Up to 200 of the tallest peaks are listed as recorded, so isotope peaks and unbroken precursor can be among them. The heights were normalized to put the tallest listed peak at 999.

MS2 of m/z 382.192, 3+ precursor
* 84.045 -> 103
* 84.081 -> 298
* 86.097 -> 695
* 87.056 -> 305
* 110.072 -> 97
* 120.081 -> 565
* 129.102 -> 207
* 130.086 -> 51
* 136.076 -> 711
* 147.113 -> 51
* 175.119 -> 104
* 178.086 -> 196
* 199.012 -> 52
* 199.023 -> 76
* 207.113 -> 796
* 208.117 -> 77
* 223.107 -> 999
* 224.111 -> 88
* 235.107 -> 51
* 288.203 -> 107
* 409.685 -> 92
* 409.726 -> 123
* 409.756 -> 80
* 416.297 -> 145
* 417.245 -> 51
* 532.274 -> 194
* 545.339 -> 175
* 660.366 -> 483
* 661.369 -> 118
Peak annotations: none made
Peptide call: no peptide assigned

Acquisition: organism=Homo sapiens. Experimental condition: material: neutrophil extracellular trap proteins (nuclease-released); treatment: PMA (phorbol 12-myristate 13-acetate); dose: 50 nM; time: 4 h stimulation; medium: RPMI 1640 with 2% human AB serum. For digestion, trypsin was used. Instrument: Q Exactive.